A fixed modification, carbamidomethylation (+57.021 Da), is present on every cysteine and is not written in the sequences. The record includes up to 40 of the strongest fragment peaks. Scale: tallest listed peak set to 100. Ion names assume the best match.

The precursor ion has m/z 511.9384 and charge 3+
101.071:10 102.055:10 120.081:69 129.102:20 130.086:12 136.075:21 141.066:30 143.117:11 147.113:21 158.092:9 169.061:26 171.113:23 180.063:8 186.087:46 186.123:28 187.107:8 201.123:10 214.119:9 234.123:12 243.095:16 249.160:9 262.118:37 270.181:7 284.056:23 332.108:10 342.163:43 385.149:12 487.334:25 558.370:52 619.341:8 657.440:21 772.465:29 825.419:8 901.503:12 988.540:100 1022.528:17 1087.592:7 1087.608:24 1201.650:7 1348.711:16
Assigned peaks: y1 at 147.11, y4 at 487.33, y5 at 558.37, y6 at 657.44, y7 at 772.47, y8 at 901.50, y9 at 988.54, y10 at 1087.61, y11 at 1201.65, y12 at 1348.71, b2 at 186.09, y1-H2O at 129.10, y1-NH3 at 130.09, b2-NH3 at 169.06, a2 at 158.09, int(VA-CO) at 143.12, int(VA) at 171.11, int(NV-CO) at 186.12, int(VS) at 187.11, int(NV) at 214.12, int(NF-CO) at 234.12, int(NF) at 262.12, int(SED) at 332.11, Imm-E at 102.06, Imm-F at 120.08
Candidate: ANFNVSEDVAALRK
Est. probability: 99%
Mods: none | Molecular formula: C66H108N20O22 | Calculated mass: 1532.7947 Da | Error: -0.9 ppm | Neutral mass: 1532.793 Da | Order taken from the database: A1-N2, A11-R13

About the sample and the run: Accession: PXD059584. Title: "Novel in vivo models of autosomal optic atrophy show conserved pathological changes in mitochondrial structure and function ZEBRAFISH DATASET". Sample organism: Danio rerio. Sample details: material: larval heads. The digestion used trypsin. Data acquired on Q Exactive. These are deconvoluted peaks, so an ion of higher charge, the precursor included, can appear at its 1+ m/z.